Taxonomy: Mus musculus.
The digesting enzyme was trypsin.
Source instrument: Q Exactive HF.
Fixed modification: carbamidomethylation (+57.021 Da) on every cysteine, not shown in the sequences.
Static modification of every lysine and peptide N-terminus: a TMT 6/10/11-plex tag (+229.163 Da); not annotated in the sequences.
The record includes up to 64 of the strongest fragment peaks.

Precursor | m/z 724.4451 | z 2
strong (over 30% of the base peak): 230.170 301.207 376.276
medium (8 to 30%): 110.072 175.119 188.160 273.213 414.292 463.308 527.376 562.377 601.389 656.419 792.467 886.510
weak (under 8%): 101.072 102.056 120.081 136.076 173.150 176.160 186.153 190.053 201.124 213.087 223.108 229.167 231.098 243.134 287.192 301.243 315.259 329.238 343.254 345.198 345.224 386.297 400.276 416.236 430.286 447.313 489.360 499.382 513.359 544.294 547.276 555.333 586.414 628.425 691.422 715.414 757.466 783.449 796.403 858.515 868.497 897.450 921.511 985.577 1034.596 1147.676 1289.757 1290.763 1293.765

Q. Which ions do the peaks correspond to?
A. 376.28 [y1+ +K], 463.31 [y2+ +S], 562.38 [y3+ +V], 691.42 [y4+ +E], 792.47 [y5+ +T], 921.51 [y6+ +E], 1034.60 [y7+ +L], 1147.68 [y8+ +L], 301.21 [b1+ +A], 414.29 [b2+ +L], 527.38 [b3+ +L], 656.42 [b4+ +E], 757.47 [b5+ +T], 886.51 [b6+ +E], 985.58 [b7+ +V], 868.50 [b6-H2O+], 273.21 [a1+], 386.30 [a2+], 499.38 [a3+], 628.43 [a4+], 858.52 [a6+], 213.09 [int ET-H2O], 231.10 [int ET], 243.13 [int LE], 102.06 [imm(E)], 230.17 [tag ion]

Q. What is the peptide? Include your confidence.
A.
1) ALLETEVSK (confidence 99%)

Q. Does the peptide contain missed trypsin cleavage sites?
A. Zero.